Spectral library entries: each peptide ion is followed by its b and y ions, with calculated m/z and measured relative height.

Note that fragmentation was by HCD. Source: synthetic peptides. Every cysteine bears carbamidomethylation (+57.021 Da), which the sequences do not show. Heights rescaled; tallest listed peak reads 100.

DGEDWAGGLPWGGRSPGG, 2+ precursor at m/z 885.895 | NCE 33
173.0557 4 b2
230.1135 9 y3
302.0983 8 b3
317.1456 4 y4
417.1252 11 b4
435.7145 2 y9^2
473.2467 2 y5
530.2681 6 y6
587.2896 18 y7
603.2045 4 b5
674.2416 6 b6
731.2631 1 b7
773.3689 6 y8
788.2845 4 b8
870.4217 100 y9
901.3687 2 b9
983.5057 7 y10
1040.5272 10 y11
1097.5487 39 y12
1168.5858 24 y13
1354.6650 3 y14
1469.6920 2 y15

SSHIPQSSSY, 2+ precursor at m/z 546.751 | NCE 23
175.0713 8 b2
182.0812 100 y1
269.1132 92 y2
312.1302 16 b3
325.6665 2 b6^2
356.1452 16 y3
369.1825 5 b7^2
412.6985 10 b8^2
425.2143 84 b4
443.1772 21 y4
456.2145 27 b9^2
522.2671 3 b5
571.2358 5 y5
650.3256 42 b6
668.2886 65 y6
737.3577 27 b7
824.3897 50 b8
911.4218 76 b9

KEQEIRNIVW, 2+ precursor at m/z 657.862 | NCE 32
205.0972 37 y1
258.1448 9 b2
304.1656 21 y2
386.2034 5 b3
392.7192 4 b6^2
449.7407 51 b7^2
506.2827 100 b8^2
515.2460 4 b4
555.8170 77 b9^2
628.3301 3 b5
687.3937 14 y5
784.4312 5 b6
800.4777 24 y6
898.4741 15 b7
929.5203 21 y7
1011.5582 24 b8
1057.5789 57 y8
1110.6266 25 b9
1186.6215 58 y9

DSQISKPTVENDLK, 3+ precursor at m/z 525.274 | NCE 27
147.1128 8 y1
203.0663 25 b2
260.1969 33 y2
331.1248 24 b3
359.1925 2 y6^2
444.2089 8 b4
458.2427 31 y8^2
489.2667 7 y4
522.2902 21 y9^2
531.2409 3 b5
565.8062 69 y10^2
600.2988 2 b11^2
618.3093 18 y5
622.3483 100 y11^2
686.3776 33 y12^2
717.3777 7 y6
729.8936 1 y13^2
818.4254 4 y7
857.4363 1 b8
915.4782 48 y8
1043.5731 1 y9
1130.6052 2 y10

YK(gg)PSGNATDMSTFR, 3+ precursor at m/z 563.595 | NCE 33
136.0744 26 immonium Y
175.1190 14 y1
322.1874 6 y2
381.1825 7 b6^2
406.2085 28 b2
416.7010 4 b7^2
423.2350 19 y3
510.2671 70 y4
590.2933 4 b4
633.7746 11 b11^2
641.3076 72 y5
647.3148 9 b5
756.3345 100 y6
761.3577 33 b6
763.3568 3 y13^2
832.3948 15 b7
857.3822 43 y7
928.4193 8 y8
1048.4694 3 b9
1099.4836 2 y10
1186.5157 4 y11

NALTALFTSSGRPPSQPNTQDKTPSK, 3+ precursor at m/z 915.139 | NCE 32
147.1128 8 y1
186.0873 63 b2
234.1448 16 y2
299.1714 74 b3
331.1976 92 y3
400.2191 21 b4
432.2453 37 y4
471.2562 21 b5
558.2882 5 y10^2
560.3402 32 y5
584.3402 13 b6
675.3672 5 y6
731.4086 5 b7
762.8863 11 y14^2
840.9368 3 y15^2
869.4476 18 y16^2
904.4734 8 y8
912.9636 21 y17^2
956.4796 37 y18^2
1007.0034 71 y19^2
1080.5376 100 y20^2
1115.5691 21 y10
1137.0797 50 y21^2
1172.5983 37 y22^2
1219.6429 5 b12
1223.1221 47 y23^2
1279.6641 11 y24^2
1330.6598 5 y12
1524.7653 11 y14

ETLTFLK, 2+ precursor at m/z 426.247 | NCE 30
147.1128 41 y1
231.0975 3 b2
260.1969 43 y2
311.2021 6 y5^2
407.2653 47 y3
508.3130 100 y4
621.3970 42 y5
722.4447 6 y6

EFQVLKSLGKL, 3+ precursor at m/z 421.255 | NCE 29
132.1019 48 y1
259.1708 3 y5^2
260.1969 23 y2
317.2183 56 y3
323.2183 80 y6^2
379.7604 72 y7^2
405.1768 8 b3
429.2946 70 y8^2
430.3024 23 y4
493.3239 17 y9^2
517.3344 100 y5
566.8581 11 y10^2
645.4294 58 y6
758.5134 27 y7
857.5818 6 y8

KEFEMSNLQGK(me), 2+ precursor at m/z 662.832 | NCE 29
161.1284 2 y1
218.1499 11 y2
258.1448 9 b2
346.2085 6 y3
405.2133 7 b3
534.2559 8 b4
573.3355 8 y5
660.3675 24 y6
665.2963 5 b5
791.4080 36 y7
866.3713 2 b7
920.4506 29 y8
979.4553 2 b8
1067.5190 100 y9
1107.5139 3 b9
1164.5354 2 b10
1196.5616 60 y10

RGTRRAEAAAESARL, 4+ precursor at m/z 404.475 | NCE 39
132.1019 5 y1
158.0924 8 b3^2
209.7981 14 b5^3
223.6397 2 y4^2
233.4771 6 b6^3
236.1430 2 b4^2
276.4913 100 b7^3
288.2030 9 y2
300.1704 20 b8^3
314.1935 4 b5^2
315.1775 13 b3
323.8494 24 b9^3
347.5284 13 b10^3
349.7121 7 b6^2
359.2401 24 y3
390.5427 12 b11^3
414.2334 23 b7^2
419.5533 10 b12^3
446.2722 84 y4
449.7519 32 b8^2
471.2786 35 b4
485.2705 28 b9^2
520.7891 12 b10^2
575.3148 37 y5
585.3104 7 b11^2
646.3519 20 y6
717.3890 5 y7
788.4261 3 y8